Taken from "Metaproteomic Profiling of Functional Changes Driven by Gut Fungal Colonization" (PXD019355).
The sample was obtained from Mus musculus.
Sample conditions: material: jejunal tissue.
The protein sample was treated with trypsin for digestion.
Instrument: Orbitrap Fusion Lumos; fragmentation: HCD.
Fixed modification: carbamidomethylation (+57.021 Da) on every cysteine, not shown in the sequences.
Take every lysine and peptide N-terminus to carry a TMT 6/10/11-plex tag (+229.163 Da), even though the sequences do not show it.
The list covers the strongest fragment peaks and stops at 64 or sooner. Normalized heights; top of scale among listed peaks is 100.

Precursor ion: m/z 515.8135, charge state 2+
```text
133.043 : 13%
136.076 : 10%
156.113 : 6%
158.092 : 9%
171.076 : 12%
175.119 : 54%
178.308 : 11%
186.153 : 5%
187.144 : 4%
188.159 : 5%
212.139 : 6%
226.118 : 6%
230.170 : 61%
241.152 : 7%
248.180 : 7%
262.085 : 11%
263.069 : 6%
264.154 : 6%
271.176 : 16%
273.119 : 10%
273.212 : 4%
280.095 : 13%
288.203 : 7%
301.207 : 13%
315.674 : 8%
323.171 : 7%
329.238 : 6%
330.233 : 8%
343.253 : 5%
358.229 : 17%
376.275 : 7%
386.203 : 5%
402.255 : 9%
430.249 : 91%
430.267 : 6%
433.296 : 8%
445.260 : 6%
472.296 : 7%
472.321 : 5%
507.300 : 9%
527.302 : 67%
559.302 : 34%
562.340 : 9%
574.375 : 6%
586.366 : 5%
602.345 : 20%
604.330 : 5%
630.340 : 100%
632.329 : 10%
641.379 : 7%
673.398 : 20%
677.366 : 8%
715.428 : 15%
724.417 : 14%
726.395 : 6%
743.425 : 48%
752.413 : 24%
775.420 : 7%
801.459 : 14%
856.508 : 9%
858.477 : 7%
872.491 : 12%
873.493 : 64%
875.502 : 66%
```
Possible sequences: {"QSNAILR": 0.99}
Theoretical neutral mass: 1029.6134 Da; Mass error: -0.9 ppm; Intensity explained: 43%; Bond coverage: 6 of 6; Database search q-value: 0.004; Specificity: one end was not made by the enzyme; Order taken from the database: none
What each peak is: y1-NH3 158.09, y1 175.12, cleaved tag 230.17, y2-NH3 271.18, internal SNA 273.12, y2 288.20, a1 330.23, b1 358.23, internal SNAI 386.20, b2 445.26, y4 472.32, precursor-NH3^2+ 507.30, b3 559.30, y5 586.37, a4 602.35, b4 630.34, y6 673.40, a5 715.43, b5-NH3 726.40, b5 743.43, b6 856.51